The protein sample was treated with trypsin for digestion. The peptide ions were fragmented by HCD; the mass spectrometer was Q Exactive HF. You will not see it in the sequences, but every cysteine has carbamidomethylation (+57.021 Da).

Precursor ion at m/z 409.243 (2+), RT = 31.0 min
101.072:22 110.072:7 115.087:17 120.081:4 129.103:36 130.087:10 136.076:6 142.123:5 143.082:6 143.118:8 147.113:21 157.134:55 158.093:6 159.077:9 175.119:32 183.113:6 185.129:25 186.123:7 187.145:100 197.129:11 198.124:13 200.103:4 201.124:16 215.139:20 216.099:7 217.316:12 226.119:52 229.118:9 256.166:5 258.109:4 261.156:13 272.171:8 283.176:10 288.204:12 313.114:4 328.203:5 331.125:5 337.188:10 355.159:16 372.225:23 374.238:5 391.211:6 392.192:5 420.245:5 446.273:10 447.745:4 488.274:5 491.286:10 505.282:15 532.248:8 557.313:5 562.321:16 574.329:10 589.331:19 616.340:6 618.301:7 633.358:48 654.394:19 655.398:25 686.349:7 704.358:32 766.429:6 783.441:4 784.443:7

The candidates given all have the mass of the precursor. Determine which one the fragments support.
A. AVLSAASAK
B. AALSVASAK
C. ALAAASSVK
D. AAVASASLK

The answer is C, ALAAASSVK. b and y ion matches: 1 for A, 4 for B, 7 for C and 2 for D.

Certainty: confident, 99%
Labelled peaks: 129.103 is y1-18, 130.087 is y1-17, 147.113 is y1, 157.134 is a2, 185.129 is b2, 256.166 is b3, 420.245 is y4, 491.286 is y5, 562.321 is y6, 633.358 is y7